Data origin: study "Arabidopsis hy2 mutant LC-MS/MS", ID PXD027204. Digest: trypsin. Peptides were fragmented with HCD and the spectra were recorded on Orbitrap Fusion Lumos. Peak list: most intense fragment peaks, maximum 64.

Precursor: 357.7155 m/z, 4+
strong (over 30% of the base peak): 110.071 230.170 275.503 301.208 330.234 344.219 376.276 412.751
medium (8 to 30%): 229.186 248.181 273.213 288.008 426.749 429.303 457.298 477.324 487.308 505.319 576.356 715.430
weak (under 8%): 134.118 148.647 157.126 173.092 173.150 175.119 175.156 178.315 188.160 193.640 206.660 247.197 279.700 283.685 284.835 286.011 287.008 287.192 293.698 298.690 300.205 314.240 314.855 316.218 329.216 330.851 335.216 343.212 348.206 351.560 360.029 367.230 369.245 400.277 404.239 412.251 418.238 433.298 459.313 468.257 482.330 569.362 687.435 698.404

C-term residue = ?
K, that is, lysine.

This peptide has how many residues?
Its length is 8 residues.

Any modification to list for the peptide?
Yes - a TMT 6/10/11-plex tag on the N-terminus and a TMT 6/10/11-plex tag on K8.

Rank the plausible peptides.
[TMT6plex]-RISEHAEK[TMT6plex]
Certainty: almost certain

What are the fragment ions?
* 110.071 = H immonium
* 193.640 = b1^2
* 230.170 = tag ion
* 284.835 = b5^3
* 293.698 = b3^2
* 348.206 = y4-H2O^2
* 376.276 = y1
* 418.238 = b5-NH3^2
* 426.749 = b5^2
* 482.330 = b2-NH3
* 487.308 = y2-H2O
* 505.319 = y2
* 569.362 = b3-NH3
* 576.356 = y3
* 687.435 = a4
* 698.404 = b4-NH3
* 715.430 = b4

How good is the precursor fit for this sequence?
A theoretical m/z of 357.7147 puts the error at +2.2 ppm.